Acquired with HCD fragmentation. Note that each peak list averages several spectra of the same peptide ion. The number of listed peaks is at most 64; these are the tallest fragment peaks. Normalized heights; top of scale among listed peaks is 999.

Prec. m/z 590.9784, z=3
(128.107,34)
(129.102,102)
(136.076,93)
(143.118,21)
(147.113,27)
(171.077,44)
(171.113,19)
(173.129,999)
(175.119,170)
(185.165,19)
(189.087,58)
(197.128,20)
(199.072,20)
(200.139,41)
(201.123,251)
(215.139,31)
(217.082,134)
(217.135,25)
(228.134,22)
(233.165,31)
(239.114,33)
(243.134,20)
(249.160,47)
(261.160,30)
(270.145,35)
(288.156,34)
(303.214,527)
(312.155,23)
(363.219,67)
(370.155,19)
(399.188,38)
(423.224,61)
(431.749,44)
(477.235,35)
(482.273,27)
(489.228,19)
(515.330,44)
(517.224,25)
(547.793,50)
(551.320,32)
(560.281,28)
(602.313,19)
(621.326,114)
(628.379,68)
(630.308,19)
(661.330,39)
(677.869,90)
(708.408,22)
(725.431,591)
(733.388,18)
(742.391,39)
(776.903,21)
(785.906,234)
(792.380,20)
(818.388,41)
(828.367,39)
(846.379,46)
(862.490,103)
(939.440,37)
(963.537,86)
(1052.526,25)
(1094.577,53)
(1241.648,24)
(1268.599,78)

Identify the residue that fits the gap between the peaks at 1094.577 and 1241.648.
They sit 147.071 apart, and that matches phenylalanine (F) (residue mass 147.068).

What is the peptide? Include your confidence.
SLSELFMTHPPLDKR (0.99)

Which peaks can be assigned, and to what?
173.13: a(2), 175.12: y(1), 189.09: int(SE-CO), 199.07: int(SE-H2O), 201.12: b(2), 215.14: int(EL-CO), 217.08: int(SE), 233.17: int(LF-CO), 239.11: int(TH), 243.13: int(EL), 261.16: int(LF), 270.15: b(3)-H2O, 288.16: b(3), 303.21: y(2), 363.22: y(6)++, 370.16: int(MTH), 399.19: b(4)-H2O, 423.22: int(PPLD), 431.75: y(7)++, 477.24: int(SELF), 482.27: y(8)++, 517.22: int(FMTH), 547.79: y(9)++, 551.32: int(PPLDK), 621.33: y(10)++, 628.38: y(5), 677.87: y(11)++, 708.41: y(6)-NH3, 725.43: y(6), 733.39: y(12)-H2O++, 742.39: y(12)++, 776.90: y(13)-H2O++, 785.91: y(13)++, 862.49: y(7), 963.54: y(8), 1094.58: y(9), 1241.65: y(10)

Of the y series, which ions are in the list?
y1, y2, y5, y6, y7, y8, y9, y10, y11, y12 and y13.

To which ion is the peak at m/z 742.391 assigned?
m/z: 742.391 | Ion: y(12)++ | Description: the last 12 residues (ELFMTHPPLDKR), charge 2+

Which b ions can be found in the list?
b2 and b3.

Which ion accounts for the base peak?
You are looking at a(2) at m/z 173.129, which corresponds to the first 2 residues (SL), charge 1+, minus CO.